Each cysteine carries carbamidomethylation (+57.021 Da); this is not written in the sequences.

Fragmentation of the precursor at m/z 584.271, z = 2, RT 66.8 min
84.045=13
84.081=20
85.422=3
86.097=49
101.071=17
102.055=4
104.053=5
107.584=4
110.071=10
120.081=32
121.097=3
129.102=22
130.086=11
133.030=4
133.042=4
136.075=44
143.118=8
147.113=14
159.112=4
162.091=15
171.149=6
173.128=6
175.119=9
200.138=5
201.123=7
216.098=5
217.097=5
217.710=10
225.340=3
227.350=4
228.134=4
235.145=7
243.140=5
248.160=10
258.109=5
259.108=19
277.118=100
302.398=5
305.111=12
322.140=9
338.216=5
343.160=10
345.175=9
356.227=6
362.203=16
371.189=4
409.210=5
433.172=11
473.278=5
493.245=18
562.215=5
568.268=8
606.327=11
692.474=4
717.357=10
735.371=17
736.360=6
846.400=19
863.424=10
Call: [Delta:H(2)C(2)]-DYQELMNTK (good)
Modified residues: an acetaldehyde adduct on the N-terminus; Explained intensity: 65%; Taxon: Homo sapiens; Stretches of unproven order: D1-Y2
Assigned peaks:
- 277.118: a2
- 86.097: immonium L/I
- 136.075: immonium Y
- 129.102: y1-H2O
- 84.081: immonium K-NH3
- 846.400: y7-NH3
- 493.245: y4
- 101.071: immonium Q
- 735.371: y6
- 362.203: y3
- 147.113: y1
- 84.045: immonium E-H2O
- 305.111: b2
- 606.327: y5
- 130.086: y1-NH3
- 433.172: b3
- 717.357: y6-H2O
- 863.424: y7
- 248.160: y2
- 345.175: y3-NH3
- 216.098: int(NT)
- 258.109: int(QE)
- 562.215: b4
- 104.053: immonium M
- 102.055: immonium E

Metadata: The sample derives from Homo sapiens. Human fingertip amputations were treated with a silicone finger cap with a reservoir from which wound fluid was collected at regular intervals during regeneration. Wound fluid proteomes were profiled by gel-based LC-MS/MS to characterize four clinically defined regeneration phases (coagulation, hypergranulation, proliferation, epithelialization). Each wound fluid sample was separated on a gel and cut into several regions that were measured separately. The sample: material: wound fluid; clinical group: fingertip amputation wound; treatment: silicone finger cap. Protease: trypsin. The spectra were recorded on Q Exactive HF.